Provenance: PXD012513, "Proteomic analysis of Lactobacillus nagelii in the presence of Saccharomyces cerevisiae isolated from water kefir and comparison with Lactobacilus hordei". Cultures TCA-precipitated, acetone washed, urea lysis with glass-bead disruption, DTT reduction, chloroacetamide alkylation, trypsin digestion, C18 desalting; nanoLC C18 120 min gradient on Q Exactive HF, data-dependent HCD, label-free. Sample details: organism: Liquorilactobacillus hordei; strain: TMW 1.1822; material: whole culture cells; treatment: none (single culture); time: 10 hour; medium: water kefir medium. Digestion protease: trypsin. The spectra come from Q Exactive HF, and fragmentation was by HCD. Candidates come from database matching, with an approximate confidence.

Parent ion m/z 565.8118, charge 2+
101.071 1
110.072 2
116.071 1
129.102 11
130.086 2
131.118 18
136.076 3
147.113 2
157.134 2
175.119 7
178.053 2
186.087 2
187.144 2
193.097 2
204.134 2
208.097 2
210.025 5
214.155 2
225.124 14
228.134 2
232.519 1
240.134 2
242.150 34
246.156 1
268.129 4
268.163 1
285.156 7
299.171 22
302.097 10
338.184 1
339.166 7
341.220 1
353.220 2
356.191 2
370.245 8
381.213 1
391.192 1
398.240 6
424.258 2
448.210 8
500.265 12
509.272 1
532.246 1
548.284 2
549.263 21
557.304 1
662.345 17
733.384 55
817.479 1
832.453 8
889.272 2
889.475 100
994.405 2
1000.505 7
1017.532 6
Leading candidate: IQGVALTGSER (0.99)
Modifications: none
Calculated monoisotopic mass: 1129.6091 Da
Share of listed intensity explained: 77%
Ion assignments:
mz,ion
175.119,y1
391.192,y3
549.263,y5
662.345,y6
733.384,y7
832.453,y8
889.475,y9
1017.532,y10
509.272,y10++
242.150,b2
299.171,b3
398.240,b4
1000.505,y10-NH3
500.265,y10-H2O++
225.124,b2-NH3
381.213,b4-NH3
214.155,a2
370.245,a4
557.304,precursor-NH3++
186.087,internal QG
228.134,internal GVA
285.156,internal QGV
341.220,internal GVAL
356.191,internal QGVA
101.071,Imm-Q